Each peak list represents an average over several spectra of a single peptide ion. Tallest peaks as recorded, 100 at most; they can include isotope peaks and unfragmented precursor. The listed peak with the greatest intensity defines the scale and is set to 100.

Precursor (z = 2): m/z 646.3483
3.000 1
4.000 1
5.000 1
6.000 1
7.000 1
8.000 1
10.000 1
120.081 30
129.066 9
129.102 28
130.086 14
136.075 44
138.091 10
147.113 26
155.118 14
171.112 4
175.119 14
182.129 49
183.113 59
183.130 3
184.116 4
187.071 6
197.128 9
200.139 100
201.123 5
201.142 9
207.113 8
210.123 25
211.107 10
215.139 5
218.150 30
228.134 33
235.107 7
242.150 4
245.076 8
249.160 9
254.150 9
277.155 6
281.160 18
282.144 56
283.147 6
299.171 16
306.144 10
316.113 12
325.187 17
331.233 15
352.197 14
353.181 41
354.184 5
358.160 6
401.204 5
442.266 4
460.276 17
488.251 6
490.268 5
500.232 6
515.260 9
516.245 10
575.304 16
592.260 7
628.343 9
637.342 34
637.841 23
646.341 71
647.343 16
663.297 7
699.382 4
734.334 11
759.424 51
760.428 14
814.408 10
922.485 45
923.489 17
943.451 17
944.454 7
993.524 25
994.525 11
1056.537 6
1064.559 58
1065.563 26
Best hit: QVAAYLADEIAK
Chance of being right: 99%
Not ruled out: none
Molecular formula: C58H94N14O19
Monoisotopic mass: 1290.6820 Da
Explained intensity: 78%
Bond coverage: 9 of 11
Marked peaks: y1-H2O at 129.10, y1-NH3 at 130.09, imm. Y at 136.08, y1 at 147.11, int(VA) at 171.11, int(AD) at 187.07, a2 at 200.14, y2-NH3 at 201.12, a2 M+1 at 201.14, int(AY-CO) at 207.11, b2-H2O at 210.12, b2-NH3 at 211.11, y2 at 218.15, b2 at 228.13, int(AY) at 235.11, int(VAA) at 242.15, int(DE) at 245.08, int(YL-CO) at 249.16, int(YL) at 277.16, b3-H2O at 281.16, b3-NH3 at 282.14, b3-NH3 M+1 at 283.15, b3 at 299.17, int(AAY) at 306.14, int(ADE) at 316.11, y3 at 331.23, b4-H2O at 352.20, b4-NH3 at 353.18, b4-NH3 M+1 at 354.18, int(DEI) at 358.16, y4-H2O at 442.27, y4 at 460.28, b5-H2O at 515.26, b5-NH3 at 516.25, y5 at 575.30, b6-H2O at 628.34, precursor-H2O²⁺ at 637.34, precursor-H2O²⁺ M+1 at 637.84, precursor²⁺ at 646.34, b7-H2O at 699.38, y7 at 759.42, y7 M+1 at 760.43, b8-H2O at 814.41, y8 at 922.49, y8 M+1 at 923.49, b9-H2O at 943.45, b9-H2O M+1 at 944.45, y9 at 993.52, y9 M+1 at 994.53, b10-H2O at 1056.54, y10 at 1064.56, y10 M+1 at 1065.56

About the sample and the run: Source species: Escherichia coli. Which fragmentation method? HCD.